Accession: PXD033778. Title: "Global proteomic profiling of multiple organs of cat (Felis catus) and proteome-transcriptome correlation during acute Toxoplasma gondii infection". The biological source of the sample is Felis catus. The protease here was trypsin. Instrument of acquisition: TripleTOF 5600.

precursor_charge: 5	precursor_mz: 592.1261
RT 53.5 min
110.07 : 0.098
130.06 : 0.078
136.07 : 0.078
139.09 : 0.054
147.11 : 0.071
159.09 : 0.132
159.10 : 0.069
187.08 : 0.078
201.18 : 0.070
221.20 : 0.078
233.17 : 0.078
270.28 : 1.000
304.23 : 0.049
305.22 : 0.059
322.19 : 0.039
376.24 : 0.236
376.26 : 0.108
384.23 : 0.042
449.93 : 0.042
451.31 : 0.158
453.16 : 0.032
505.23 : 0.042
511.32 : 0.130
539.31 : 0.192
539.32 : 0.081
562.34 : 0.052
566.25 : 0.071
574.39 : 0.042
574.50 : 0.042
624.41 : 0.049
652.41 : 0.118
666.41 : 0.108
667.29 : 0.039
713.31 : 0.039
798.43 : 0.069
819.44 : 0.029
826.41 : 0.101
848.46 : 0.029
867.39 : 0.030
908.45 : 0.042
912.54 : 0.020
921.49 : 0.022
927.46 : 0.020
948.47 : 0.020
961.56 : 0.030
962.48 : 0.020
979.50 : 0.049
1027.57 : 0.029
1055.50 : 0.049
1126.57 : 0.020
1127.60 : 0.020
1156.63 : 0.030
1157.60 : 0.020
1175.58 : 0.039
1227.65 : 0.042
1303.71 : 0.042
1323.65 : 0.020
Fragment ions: y1 451.31, y3 666.41, b2 539.31, b3 652.41, b5 912.54, b6 1027.57, b7 1156.63, b8 1227.65, y2-NH3 562.34, a2 511.32, a3 624.41, int AHI 322.19, int FIDE 505.23, H immonium 110.07, Y immonium 136.07
Best match: (itraq8)-AYIFIDEAHITQALTWLSQK(itraq8)
Estimated probability: 0.90
Next best: none in contention
Calculated monoisotopic mass: 2955.6320 Da; Share of listed intensity explained: 27%; Backbone bonds with an ion: 8 of 19; From protein: Alpha-2-macroglobulin (A2M, A0ABI7YCN6); Position in protein: 1044-1063; Organism: Felis catus; Measured neutral mass: 2955.594 Da